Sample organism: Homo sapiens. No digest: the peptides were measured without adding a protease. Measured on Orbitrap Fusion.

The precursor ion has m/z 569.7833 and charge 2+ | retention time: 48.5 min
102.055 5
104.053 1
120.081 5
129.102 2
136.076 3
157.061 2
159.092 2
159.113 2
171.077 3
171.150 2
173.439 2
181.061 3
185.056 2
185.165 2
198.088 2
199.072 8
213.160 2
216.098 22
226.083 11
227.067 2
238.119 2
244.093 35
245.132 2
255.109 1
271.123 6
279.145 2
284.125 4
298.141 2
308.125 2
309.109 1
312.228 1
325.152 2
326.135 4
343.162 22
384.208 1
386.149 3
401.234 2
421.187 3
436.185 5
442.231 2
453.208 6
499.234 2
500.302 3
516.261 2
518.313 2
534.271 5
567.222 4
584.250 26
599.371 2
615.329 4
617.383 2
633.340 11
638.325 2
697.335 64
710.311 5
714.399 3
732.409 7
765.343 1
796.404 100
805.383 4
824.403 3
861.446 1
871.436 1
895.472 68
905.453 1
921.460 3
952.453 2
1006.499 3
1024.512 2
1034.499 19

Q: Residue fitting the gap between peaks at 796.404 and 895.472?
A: The peaks are 99.068 apart, matching valine (V) with residue mass 99.068.

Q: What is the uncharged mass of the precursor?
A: Neutral mass: 1137.552 Da; formula: (m/z − 1.00728) × 2.

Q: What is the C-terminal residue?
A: That is tyrosine (Y).

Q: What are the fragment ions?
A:
  453.208 y3 +RDY
  584.250 y4 +M
  697.335 y5 +I
  796.404 y6 +V
  895.472 y7 +V
  1024.512 y8 +E
  244.093 b2 +NE
  343.162 b3 +V
  442.231 b4 +V
  436.185 y3-NH3
  567.222 y4-NH3
  1006.499 y8-H2O
  226.083 b2-H2O
  227.067 b2-NH3
  325.152 b3-H2O
  326.135 b3-NH3
  216.098 a2
  185.165 int. VI-CO
  213.160 int. VI
  245.132 int. IM
  312.228 int. VVI
  401.234 int. IMR
  500.302 int. VIMR
  516.261 int. IMRD
  102.055 E immonium
  104.053 M immonium
  136.076 Y immonium

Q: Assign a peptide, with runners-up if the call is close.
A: NEVVIMRDY
Confidence: high
Other possibilities: n/a

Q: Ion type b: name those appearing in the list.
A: b2, b3 and b4.

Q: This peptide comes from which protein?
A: Serine/threonine-protein kinase PAK 4 (PAK4, O96013), residues 365 to 373; number of other genes with the same peptide: 2.